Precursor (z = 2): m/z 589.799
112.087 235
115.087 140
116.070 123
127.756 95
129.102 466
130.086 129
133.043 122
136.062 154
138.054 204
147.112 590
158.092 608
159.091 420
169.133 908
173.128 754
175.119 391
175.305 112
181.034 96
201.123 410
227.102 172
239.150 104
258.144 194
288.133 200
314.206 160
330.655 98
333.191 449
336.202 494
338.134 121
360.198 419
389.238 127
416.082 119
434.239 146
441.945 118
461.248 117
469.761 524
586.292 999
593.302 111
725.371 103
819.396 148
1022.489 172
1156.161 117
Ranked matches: {"[Gln->pyro-Glu]-QEPVRPEQGR": "confident, 98%"}
Modifications: cyclisation to pyroglutamate on the N-terminus | Share of listed intensity explained: 34% | Bonds covered: 5 of 9 | Neutral mass: 1177.583 Da
Annotation:
* 112.09 = imm(R-NH3)
* 158.09 = y1-NH3
* 175.12 = y1
* 338.13 = b3
* 360.20 = y3
* 461.25 = y8-NH3++
* 469.76 = y8++
* 586.29 = y5
* 593.30 = b5
* 725.37 = y6-NH3
* 819.40 = b7

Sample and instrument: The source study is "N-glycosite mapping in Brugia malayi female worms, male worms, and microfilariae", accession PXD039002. Sample source (organism): Brugia malayi. Sample conditions: material: whole worms; time: adult female; treatment: PNGase F deglycosylation in 18O water; extract: total tryptic peptides (no enrichment). Cleavage enzyme: trypsin. Acquired on Q Exactive with HCD.